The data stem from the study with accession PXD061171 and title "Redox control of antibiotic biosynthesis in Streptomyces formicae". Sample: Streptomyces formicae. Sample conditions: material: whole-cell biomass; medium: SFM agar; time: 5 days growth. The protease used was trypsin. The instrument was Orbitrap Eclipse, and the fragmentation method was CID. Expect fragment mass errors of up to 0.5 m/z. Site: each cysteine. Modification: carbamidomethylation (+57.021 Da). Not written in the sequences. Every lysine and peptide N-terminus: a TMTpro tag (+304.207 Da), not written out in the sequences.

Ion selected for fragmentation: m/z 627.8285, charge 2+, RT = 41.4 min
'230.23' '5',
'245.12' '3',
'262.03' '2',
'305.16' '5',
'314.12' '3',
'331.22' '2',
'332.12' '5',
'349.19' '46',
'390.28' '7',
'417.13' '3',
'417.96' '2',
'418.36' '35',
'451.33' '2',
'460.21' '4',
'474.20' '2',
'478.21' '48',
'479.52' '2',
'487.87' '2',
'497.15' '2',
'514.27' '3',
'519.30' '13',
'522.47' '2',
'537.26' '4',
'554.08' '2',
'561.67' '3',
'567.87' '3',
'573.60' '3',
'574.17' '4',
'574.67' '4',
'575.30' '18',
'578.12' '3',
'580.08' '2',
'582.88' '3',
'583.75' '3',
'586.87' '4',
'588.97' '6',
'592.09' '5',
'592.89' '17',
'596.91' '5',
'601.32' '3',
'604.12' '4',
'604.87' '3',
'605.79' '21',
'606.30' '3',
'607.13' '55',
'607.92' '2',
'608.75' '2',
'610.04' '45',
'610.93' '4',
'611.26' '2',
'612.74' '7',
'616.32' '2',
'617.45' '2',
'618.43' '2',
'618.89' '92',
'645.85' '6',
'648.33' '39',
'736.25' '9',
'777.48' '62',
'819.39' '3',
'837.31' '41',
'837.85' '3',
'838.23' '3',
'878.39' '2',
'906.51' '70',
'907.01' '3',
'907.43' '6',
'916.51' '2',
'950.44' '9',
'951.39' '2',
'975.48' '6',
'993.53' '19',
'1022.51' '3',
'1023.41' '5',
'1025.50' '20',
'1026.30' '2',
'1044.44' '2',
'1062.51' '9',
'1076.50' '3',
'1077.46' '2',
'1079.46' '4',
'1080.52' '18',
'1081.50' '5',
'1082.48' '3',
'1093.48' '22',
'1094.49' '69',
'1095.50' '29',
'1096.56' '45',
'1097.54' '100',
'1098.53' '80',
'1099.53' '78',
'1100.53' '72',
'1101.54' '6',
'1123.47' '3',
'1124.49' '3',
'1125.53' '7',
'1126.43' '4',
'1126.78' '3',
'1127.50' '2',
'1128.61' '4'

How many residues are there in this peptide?
Number of residues: 8.

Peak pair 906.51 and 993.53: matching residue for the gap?
Observed 87.02, residue mass 87.03, matched to serine (S).

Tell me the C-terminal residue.
The residue is arginine (R).

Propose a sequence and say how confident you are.
1) LTEEESSR 0.99

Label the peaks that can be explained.
- y3 +SSR, 349.19
- y4 +E, 478.21
- y5 +E, 607.13
- y6 +E, 736.25
- y7 +T, 837.31
- b1 +L, 418.36
- b2 +T, 519.30
- b3 +E, 648.33
- b4 +E, 777.48
- b5 +E, 906.51
- b6 +S, 993.53
- b7 +S, 1080.52
- y2-NH3, 245.12
- y3-H2O, 331.22
- y3-NH3, 332.12
- y4-H2O, 460.21
- y7-H2O, 819.39
- b6-H2O, 975.48
- b7-H2O, 1062.51
- a1, 390.28
- parent-H2O^2, 618.89
- b7 13C, 1081.50

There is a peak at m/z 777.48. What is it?
You are looking at b4 at m/z 777.48, which corresponds to the first 4 residues (LTEE), charge 1+.

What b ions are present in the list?
b1, b2, b3, b4, b5, b6 and b7.

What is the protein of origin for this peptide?
ATP-dependent Clp protease ATP-binding subunit (J4032_02715, A0ABY3WDC2), residues 496 to 503; the same sequence is also encoded elsewhere (other genes: 1).

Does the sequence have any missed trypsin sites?
No missed cleavages.